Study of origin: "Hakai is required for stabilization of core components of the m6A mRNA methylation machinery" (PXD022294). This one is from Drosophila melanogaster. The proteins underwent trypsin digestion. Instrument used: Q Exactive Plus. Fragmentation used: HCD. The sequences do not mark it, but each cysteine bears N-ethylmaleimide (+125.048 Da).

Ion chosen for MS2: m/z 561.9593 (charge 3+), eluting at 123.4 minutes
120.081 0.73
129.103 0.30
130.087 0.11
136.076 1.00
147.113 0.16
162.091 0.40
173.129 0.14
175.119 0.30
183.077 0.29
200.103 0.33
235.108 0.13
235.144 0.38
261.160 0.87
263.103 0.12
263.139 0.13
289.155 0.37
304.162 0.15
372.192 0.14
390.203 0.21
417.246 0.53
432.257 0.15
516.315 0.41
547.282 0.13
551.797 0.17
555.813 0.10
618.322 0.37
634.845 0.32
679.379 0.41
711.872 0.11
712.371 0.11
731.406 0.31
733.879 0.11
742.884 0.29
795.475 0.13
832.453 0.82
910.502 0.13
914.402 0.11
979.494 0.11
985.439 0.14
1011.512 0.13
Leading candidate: AQSEGTSLDALKIDHV (fairly high)
Molecular formula: C71H118N20O27
Matched intensity: 15%
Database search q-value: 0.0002
Protein: D19A protein (D19A, O18401)
Position in protein: 830-845
Measured neutral mass: 1682.856 Da
Residues the ladder does not order: A1-Q2, S3-E4, G5-T6, S7-L8, A10-V16
Explained peaks:
y7: 795.475
y8 +D: 910.502
y10 2+ +SL: 555.813
y12 2+ +GT: 634.845
y14 2+ +SE: 742.884
b2 +AQ: 200.103
y14-H2O 2+: 733.879
b2-NH3: 183.077